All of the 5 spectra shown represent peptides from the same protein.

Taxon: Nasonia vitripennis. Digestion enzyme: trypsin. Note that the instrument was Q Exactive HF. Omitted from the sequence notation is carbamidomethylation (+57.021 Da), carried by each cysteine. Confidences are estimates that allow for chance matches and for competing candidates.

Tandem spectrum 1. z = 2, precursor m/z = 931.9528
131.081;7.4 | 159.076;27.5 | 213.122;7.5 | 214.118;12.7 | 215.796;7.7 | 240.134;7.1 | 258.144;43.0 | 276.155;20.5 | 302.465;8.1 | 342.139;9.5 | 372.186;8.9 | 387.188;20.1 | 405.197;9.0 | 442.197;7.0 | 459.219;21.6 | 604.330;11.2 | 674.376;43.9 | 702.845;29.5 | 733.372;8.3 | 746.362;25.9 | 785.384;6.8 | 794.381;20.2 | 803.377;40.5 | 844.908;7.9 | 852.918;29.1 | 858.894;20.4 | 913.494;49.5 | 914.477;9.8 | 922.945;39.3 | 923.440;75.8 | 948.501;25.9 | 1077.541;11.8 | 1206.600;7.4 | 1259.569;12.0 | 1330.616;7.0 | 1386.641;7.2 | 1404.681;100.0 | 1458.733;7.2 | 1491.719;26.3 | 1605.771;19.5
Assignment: SAVNSPTEESKEAKEEK (prob. 99%)
Assigned peaks: 1404.681 y12, 923.440 parent-17^2, 258.144 b3, 803.377 y14^2, 922.945 parent-18^2, 702.845 y12^2, 852.918 y15^2, 159.076 b2, 1491.719 y13, 746.362 y13^2, 948.501 y8, 459.219 b5, 276.155 y2, 858.894 b16^2, 794.381 b15^2, 387.188 y3-18, 1605.771 y14, 214.118 int. VN, 1259.569 b12, 1077.541 y9, 604.330 y5, 405.197 y3, 372.186 b4, 733.372 y6, 131.081 a2, 240.134 b3-18, 442.197 b5-17, 1330.616 b13

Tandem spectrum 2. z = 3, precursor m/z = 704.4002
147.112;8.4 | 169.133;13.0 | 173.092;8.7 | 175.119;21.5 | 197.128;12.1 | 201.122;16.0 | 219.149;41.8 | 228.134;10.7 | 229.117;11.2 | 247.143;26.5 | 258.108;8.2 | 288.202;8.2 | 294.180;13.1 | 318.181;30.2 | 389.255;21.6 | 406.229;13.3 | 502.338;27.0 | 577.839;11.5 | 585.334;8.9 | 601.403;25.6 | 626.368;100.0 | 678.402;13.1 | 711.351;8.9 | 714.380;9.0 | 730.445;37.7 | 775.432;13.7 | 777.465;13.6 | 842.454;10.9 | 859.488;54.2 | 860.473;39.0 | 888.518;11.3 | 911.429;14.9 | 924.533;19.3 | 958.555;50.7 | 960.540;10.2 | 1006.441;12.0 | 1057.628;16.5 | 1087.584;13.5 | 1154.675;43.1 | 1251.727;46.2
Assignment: FVALATEQPPVVEEVLTIR (prob. 90%)
Assigned peaks: 626.368 y11^2, 859.488 y7, 958.555 y8, 1251.727 y11, 1154.675 y10, 219.149 a2, 730.445 y6, 318.181 b3, 502.338 y4, 247.143 b2, 601.403 y5, 175.119 y1, 1057.628 y9, 294.180 int. PPV, 169.133 int. PV-28, 197.128 int. PV, 577.839 y10^2, 229.117 int. VE, 714.380 b7-18, 585.334 b6-18, 173.092 int. AT, 288.202 y2, 258.108 int. EQ
Probable second peptide in the scan: VTTM(ox)DAELEFAIQQITTGK, charge 3, m/z 704.69; its peaks: 147.112 y1, 201.122 b2, 406.229 y4, 775.432 y7, 888.518 y8, 1006.441 b9

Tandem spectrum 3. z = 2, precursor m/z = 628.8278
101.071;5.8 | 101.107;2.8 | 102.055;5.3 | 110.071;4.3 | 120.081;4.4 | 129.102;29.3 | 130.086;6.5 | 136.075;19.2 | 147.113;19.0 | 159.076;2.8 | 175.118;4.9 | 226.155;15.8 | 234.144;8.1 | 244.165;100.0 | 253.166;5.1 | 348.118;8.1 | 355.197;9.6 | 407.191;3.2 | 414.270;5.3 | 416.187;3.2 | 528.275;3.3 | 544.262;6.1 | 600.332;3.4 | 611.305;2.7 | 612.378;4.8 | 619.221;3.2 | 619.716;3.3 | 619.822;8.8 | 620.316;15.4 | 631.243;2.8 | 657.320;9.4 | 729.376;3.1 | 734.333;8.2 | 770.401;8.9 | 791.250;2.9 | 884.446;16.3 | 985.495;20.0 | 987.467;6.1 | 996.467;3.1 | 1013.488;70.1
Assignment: LREEELNEPK (prob. 99%)
Assigned peaks: 244.165 y2, 1013.488 b8, 129.102 y1-18, 985.495 a8, 147.113 y1, 884.446 b7, 226.155 y2-18, 620.316 parent-17^2, 355.197 y3-18, 657.320 b5, 770.401 b6, 619.822 parent-18^2, 130.086 y1-17, 987.467 y8, 102.055 Imm-E, 253.166 b2-17, 600.332 y5, 528.275 b4, 996.467 b8-17, 729.376 y6, 101.107 Imm-K

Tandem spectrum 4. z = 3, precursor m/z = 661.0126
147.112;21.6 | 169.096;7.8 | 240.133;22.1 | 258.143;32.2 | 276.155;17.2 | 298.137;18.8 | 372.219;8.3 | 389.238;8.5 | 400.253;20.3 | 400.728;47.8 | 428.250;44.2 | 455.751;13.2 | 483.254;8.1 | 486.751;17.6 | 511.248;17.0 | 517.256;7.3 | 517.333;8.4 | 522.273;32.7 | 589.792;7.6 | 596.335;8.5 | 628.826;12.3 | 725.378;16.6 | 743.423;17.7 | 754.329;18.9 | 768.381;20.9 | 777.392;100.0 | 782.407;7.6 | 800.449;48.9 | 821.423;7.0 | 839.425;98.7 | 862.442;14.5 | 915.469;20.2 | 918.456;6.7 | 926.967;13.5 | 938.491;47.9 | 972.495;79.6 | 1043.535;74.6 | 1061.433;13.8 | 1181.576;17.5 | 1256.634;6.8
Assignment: KEGIPAEGGVAGDGPEKIEK (prob. 99%)
Assigned peaks: 777.392 y16^2, 839.425 b9, 972.495 y9, 1043.535 y10, 800.449 y7, 938.491 b10, 400.728 y7^2, 428.250 b4, 522.273 y10^2, 258.143 b2, 240.133 b2-18, 147.112 y1, 768.381 y16-18^2, 400.253 a4, 915.469 y8, 298.137 b3-17, 743.423 y6, 486.751 y9^2, 1181.576 b13, 276.155 y2, 511.248 int. PAEGGV, 725.378 b7, 862.442 y18^2, 926.967 y19^2, 628.826 y13^2, 596.335 b6, 389.238 y3, 517.333 y4, 372.219 y6^2, 169.096 int. PA, 782.407 b8, 821.423 b9-18, 1256.634 y13, 918.456 y19-17^2

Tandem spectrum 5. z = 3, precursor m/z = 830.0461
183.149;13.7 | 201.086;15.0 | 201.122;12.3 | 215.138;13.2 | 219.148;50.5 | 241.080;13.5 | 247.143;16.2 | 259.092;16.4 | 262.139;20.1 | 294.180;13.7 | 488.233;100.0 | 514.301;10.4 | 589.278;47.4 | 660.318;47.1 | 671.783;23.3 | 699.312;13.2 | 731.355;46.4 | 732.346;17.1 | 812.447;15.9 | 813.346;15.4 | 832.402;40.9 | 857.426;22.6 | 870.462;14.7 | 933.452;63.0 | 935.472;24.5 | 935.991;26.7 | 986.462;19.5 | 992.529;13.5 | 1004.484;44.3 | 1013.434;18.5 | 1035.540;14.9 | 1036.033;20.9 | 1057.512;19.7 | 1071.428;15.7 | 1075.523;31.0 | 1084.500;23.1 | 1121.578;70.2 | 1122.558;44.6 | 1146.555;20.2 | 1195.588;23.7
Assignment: EEPLTEGGEEAEAAAATTAATPEDK (prob. 99%)
Assigned peaks: 488.233 y4, 933.452 y9, 589.278 y5, 660.318 y6, 731.355 y7, 1004.484 y10, 832.402 y8, 1075.523 y11, 1146.555 y12, 262.139 y2, 1057.512 y11-18, 259.092 b2, 201.086 int. EA, 241.080 b2-18, 699.312 b6, 215.138 int. LT

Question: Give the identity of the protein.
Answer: Uncharacterized protein (100119412, A0A7M7G403).

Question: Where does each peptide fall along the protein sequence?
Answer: KEGIPAEGGVAGDGPEKIEK (18-37), EEPLTEGGEEAEAAAATTAATPEDK (182-206), SAVNSPTEESKEAKEEK (207-223), LREEELNEPK (375-384), FVALATEQPPVVEEVLTIR (385-403).

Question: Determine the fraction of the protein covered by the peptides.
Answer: Sequence coverage: 91/740 residues, 12%.